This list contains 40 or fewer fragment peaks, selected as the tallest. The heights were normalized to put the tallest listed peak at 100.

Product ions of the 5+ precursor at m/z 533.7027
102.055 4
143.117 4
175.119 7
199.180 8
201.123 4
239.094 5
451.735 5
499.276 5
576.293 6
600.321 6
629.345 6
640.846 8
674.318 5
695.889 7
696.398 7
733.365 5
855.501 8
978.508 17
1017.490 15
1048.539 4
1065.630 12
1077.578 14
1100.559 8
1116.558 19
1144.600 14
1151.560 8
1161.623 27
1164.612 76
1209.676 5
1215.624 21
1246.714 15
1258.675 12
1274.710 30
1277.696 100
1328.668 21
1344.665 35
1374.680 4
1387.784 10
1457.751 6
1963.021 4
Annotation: 102.055 immonium E, 175.119 y1, 199.180 a2, 201.123 int(LS), 629.345 b11-NH3^2, 695.889 y11^2, 978.508 y7, 1077.578 y8, 1144.600 b10-NH3, 1161.623 b10, 1164.612 y9, 1246.714 a11, 1274.710 b11, 1277.696 y10, 1387.784 b12
Call: IIHTDIKPENILLSVNEQYIRR 90%
Chemical formula: C119H198N34O35; Calculated monoisotopic mass: 2663.4759 Da; Precursor error: +0.5 ppm; Source protein: SRSF protein kinase 1 (SRPK1, Q96SB4); Residues: 209-230; Species: Homo sapiens; Precursor neutral mass: 2663.477 Da

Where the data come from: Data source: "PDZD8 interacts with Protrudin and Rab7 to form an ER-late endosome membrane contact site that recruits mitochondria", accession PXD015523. The sample is from Homo sapiens. Sample conditions: strain: HCT116; material: cells; treatment: DSP crosslinking; extract: immunoprecipitation, on-bead tryptic digest. The proteins underwent trypsin digestion. Note that the instrument was Q Exactive Plus. Processing: isotope clusters collapsed and converted to charge 1; other peaks left as measured.